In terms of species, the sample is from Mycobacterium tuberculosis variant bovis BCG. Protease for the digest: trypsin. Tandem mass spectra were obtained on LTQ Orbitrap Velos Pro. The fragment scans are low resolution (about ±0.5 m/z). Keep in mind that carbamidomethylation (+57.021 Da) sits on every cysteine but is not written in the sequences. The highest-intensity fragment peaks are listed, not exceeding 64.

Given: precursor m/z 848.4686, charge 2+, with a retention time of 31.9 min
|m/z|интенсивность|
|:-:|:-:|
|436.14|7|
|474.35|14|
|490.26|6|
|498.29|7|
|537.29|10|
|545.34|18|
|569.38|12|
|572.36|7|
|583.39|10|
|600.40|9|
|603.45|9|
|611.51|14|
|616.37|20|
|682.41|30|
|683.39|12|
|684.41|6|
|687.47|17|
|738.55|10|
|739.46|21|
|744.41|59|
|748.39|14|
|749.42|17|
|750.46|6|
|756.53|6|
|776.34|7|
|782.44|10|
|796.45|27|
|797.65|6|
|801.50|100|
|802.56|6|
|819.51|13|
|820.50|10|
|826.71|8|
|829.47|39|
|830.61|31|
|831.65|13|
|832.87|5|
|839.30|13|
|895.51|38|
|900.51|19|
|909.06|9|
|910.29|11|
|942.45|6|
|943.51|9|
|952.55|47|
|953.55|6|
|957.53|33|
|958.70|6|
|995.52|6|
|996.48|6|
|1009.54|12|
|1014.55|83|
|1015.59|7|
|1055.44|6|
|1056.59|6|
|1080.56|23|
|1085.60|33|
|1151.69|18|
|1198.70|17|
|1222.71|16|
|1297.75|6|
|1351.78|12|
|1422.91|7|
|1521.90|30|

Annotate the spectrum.
474.35,y4
545.34,y5 +A
616.37,y6 +A
687.47,y7 +A
744.41,y8 +G
801.50,y9 +G
900.51,y10 +V
957.53,y11 +G
1014.55,y12 +G
1085.60,y13 +A
1198.70,y14 +I
1297.75,y15 +V
748.39,y17++ +VV
498.29,b5
611.51,b6 +I
682.41,b7 +A
739.46,b8 +G
796.45,b9 +G
895.51,b10 +V
952.55,b11 +G
1009.54,b12 +G
1080.56,b13 +A
1151.69,b14 +A
1222.71,b15 +A
1351.78,b16 +E
1422.91,b17 +A
1521.90,b18 +V
583.39,a6
839.30,parent-H2O++
683.39,b7 iso1
797.65,b9 iso1
802.56,y9 iso1
953.55,b11 iso1
958.70,y11 iso1
1015.59,y12 iso1

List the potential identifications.
AEVVVIAGGVGGAAAEAVR
Assignment confidence: confident, 99%
Also possible: none in contention

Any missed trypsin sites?
Missed sites: 0.

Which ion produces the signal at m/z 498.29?
The ion b5 gives the peak at m/z 498.29; it corresponds to the first 5 residues (AEVVV), charge 1+.